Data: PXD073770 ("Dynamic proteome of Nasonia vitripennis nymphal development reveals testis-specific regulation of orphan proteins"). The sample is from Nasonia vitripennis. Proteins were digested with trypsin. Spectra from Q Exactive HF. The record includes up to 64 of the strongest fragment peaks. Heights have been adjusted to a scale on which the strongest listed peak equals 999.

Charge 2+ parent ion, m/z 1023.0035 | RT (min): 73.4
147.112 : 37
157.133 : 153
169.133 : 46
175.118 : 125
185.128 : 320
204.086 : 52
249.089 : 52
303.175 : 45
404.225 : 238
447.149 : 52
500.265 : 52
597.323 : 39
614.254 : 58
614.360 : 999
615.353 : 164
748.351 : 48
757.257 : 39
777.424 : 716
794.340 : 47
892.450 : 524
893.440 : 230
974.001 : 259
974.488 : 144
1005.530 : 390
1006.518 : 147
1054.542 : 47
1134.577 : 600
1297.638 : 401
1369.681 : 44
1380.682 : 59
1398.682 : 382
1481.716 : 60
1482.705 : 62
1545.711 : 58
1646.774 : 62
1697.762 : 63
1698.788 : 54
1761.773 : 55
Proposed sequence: ALVDTM[Oxidation]TYEIDYPITQR
Conf.: very high, 99%
Runners-up: n/a
Modified residues: oxidation on M6
Chemical formula: C90H141N21O31S
Precursor error: +5.0 ppm
Bonds covered: 14 of 16
From protein: Vitellogenin domain-containing protein (A0A7M7G6M5)
Species: Nasonia vitripennis
Observed mass: 2043.992 Da
Residues whose order the peaks leave open: A1-L2, P13-I14
Ions assigned: 157.13 a2; 175.12 y1; 185.13 b2; 249.09 int. TM[Oxidation]; 303.18 y2; 404.23 y3; 500.27 b5; 614.36 y5; 748.35 b7; 777.42 y6; 892.45 y7; 1005.53 y8; 1134.58 y9; 1297.64 y10; 1380.68 y11-H2O; 1398.68 y11; 1481.72 y12-CH4SO; 1545.71 y12; 1646.77 y13; 1761.77 y14